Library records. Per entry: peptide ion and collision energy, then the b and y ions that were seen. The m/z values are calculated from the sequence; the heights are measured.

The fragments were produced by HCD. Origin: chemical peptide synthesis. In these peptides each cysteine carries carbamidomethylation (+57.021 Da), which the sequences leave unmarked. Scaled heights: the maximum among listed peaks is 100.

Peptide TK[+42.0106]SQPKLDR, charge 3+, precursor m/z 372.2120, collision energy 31
  175.1190 → 26 y1
  266.1661 → 1 y4++
  272.1605 → 8 b2
  290.1459 → 6 y2
  314.6925 → 31 y5++
  359.1925 → 3 b3
  403.2299 → 28 y3
  422.2378 → 17 y7++
  507.2906 → 19 y8++
  531.3250 → 14 y4
  628.3777 → 100 y5
  756.4363 → 4 y6
  843.4683 → 9 y7

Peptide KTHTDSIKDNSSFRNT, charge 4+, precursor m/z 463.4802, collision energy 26
  120.0655 → 13 y1
  184.1080 → 2 b3++
  234.6319 → 3 b4++
  269.1426 → 6 y4++
  292.1454 → 16 b5++
  312.6586 → 8 y5++
  335.6614 → 3 b6++
  356.1747 → 4 y6++
  367.2088 → 13 b3
  390.2096 → 29 y3
  392.2034 → 6 b7++
  409.8703 → 7 b11+++
  423.5458 → 6 y11+++
  438.8810 → 3 b12+++
  495.5707 → 6 y13+++
  513.7643 → 6 b9++
  534.7571 → 17 y9++
  537.2780 → 100 y4
  541.2570 → 6 y14+++
  570.7858 → 8 b10++
  574.9396 → 27 y15+++
  577.9518 → 13 b15+++
  583.2834 → 3 b5
  591.2991 → 9 y10++
  614.3018 → 11 b11++
  624.3100 → 63 y5
  634.8151 → 44 y11++
  692.3286 → 29 y12++
  711.3420 → 15 y6
  742.8524 → 8 y13++
  783.3995 → 5 b7
  825.3849 → 3 y7
  940.4119 → 3 y8

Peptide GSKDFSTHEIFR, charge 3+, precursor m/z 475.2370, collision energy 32
  145.0608 → 9 b2
  175.1190 → 21 y1
  273.1557 → 2 b3
  322.1874 → 17 y2
  351.1901 → 63 y5++
  388.1827 → 14 b4
  401.7140 → 19 y6++
  430.6985 → 7 b8++
  435.2714 → 52 y3
  445.2299 → 31 y7++
  495.2198 → 9 b9++
  518.7642 → 37 y8++
  535.2511 → 5 b5
  551.7618 → 1 b10++
  564.3140 → 100 y4
  576.2776 → 82 y9++
  622.2831 → 3 b6
  640.3251 → 19 y10++
  701.3729 → 34 y5
  723.3308 → 6 b7
  802.4206 → 13 y6
  889.4526 → 19 y7
  1036.5210 → 4 y8
  1151.5480 → 4 y9